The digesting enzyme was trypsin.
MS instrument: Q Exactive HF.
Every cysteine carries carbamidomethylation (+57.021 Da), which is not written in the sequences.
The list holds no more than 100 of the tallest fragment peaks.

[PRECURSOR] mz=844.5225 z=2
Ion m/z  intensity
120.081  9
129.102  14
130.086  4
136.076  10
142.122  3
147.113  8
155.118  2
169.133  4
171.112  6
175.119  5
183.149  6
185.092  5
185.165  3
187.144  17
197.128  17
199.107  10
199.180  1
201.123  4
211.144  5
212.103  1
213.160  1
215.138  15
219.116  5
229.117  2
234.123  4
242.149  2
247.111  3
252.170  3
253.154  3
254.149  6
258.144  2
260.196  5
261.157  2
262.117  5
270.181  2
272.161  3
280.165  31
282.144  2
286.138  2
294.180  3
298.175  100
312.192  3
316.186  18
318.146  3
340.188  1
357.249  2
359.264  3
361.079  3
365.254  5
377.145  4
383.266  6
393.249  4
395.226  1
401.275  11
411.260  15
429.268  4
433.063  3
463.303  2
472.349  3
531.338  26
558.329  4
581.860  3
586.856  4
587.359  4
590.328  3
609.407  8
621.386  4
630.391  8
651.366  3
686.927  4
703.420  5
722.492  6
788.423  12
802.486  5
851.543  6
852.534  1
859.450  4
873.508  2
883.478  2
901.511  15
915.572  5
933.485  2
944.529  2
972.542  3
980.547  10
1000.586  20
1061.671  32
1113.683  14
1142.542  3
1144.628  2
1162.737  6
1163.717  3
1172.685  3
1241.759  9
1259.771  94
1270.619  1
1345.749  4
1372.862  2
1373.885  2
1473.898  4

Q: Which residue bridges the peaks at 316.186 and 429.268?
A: The distance between the peaks is 113.082, which fits the residue mass of leucine or isoleucine (L/I), 113.084.

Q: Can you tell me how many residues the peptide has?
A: Its length is 15 residues.

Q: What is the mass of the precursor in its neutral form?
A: 1687.030 Da, from (m/z − 1.00728) × 2.

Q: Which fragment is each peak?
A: y1 +K at 147.113, y2 +I at 260.196, y3 +V at 359.264, y4 +L at 472.349, y5 +H at 609.407, y6 +L at 722.492, y9 +PIE at 1061.671, y9++ at 531.338, y10++ +T at 581.860, y11 +P at 1259.771, y11++ at 630.391, y12 +L at 1372.862, y12++ at 686.927, y13 +T at 1473.898, b2 +IT at 215.138, b3 +T at 316.186, b4 +L at 429.268, y1-H2O at 129.102, y1-NH3 at 130.086, y11-H2O at 1241.759, y11-H2O++ at 621.386, b2-H2O at 197.128, b3-H2O at 298.175, b4-H2O at 411.260, a2 at 187.144, a4 at 401.275, int(PT-CO) at 171.112, int(LP-CO) at 183.149, int(LV-CO) at 185.165, int(PT) at 199.107, int(LP) at 211.144, int(LV) at 213.160, int(TLP-H2O) at 294.180, int(TLP) at 312.192, int(PIE) at 340.188, int(LHLV) at 463.303, int(PIELH) at 590.328, int(PTPIEL) at 651.366

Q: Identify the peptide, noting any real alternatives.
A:
- ITTLPTPIELHLVIK (confidence 99%)